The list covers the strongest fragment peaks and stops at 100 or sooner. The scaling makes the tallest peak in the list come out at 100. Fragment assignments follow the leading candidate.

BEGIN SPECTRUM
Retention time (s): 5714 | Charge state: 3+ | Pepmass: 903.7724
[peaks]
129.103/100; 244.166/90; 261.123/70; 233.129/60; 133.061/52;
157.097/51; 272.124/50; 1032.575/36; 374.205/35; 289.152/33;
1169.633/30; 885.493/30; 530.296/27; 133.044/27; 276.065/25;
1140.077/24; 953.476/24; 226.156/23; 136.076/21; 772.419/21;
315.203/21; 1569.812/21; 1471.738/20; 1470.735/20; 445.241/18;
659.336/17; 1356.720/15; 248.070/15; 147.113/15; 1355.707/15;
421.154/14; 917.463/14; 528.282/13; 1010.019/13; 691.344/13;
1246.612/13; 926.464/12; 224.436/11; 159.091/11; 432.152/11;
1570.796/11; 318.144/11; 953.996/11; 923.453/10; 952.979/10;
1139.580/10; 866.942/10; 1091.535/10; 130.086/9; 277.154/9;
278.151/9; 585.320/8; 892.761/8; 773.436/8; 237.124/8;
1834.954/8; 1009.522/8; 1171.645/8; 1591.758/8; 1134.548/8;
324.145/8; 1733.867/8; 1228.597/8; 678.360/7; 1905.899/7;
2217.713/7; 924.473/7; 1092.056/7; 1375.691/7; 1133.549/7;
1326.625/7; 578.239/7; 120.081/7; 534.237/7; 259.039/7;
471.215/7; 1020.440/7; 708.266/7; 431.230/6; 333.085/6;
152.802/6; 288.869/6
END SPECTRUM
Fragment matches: 120.081 [F immonium]; 129.103 [a2]; 130.086 [y1-17]; 133.044 [C(cam) immonium]; 136.076 [Y immonium]; 147.113 [y1]; 157.097 [b2]; 159.091 [W immonium]; 226.156 [y2-18]; 233.129 [internal PY-28]; 244.166 [y2]; 248.070 [internal DC[Carbamidomethyl]-28]; 261.123 [internal PY]; 272.124 [b3]; 276.065 [internal DC[Carbamidomethyl]]; 277.154 [internal YL]; 315.203 [y3]; 324.145 [internal WH]; 374.205 [internal PYL]; 421.154 [internal C[Carbamidomethyl]PY]; 432.152 [b4]; 445.241 [internal PYLA]; 471.215 [internal WHF]; 530.296 [y5]; 534.237 [internal C[Carbamidomethyl]PYL]; 585.320 [y10^2]; 659.336 [y6]; 678.360 [y11^2]; 772.419 [y7]; 866.942 [y14^2]; 917.463 [y15^2]; 952.979 [y16^2]; 1009.522 [y17^2]; 1010.019 [y17^2 iso1]; 1032.575 [y9]; 1139.580 [y19^2]; 1140.077 [y19^2 iso1]; 1169.633 [y10]; 1355.707 [y11]; 1356.720 [y11 iso1]; 1470.735 [y12]; 1471.738 [y12 iso1]; 1569.812 [y13]
Hits:
- GVDC[Carbamidomethyl]PYLATYVDWHFLLESQAPK (prob. 99%)
PTMs: carbamidomethylation on C4 | Precursor error: +0.3 ppm | Matched intensity: 70% | Protein: Amine oxidase [copper-containing] 3 (AOC3, Q16853) | Taxon: Homo sapiens

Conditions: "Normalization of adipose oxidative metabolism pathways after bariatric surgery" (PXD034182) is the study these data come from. The sample analysed here came from Homo sapiens. Tissue lysed in 1% sodium deoxycholate, top-12 serum protein depletion, reduction, alkylation, trypsin in-solution digestion, C18 desalting; nanoLC (Easy-nLC1200, C18) coupled to Q Exactive HF, label-free DDA. The sample: material: subcutaneous abdominal adipose tissue; clinical group: morbid obesity; time: baseline (at surgery). Digested with trypsin. The peptide ions were fragmented by HCD; the mass spectrometer was Q Exactive HF.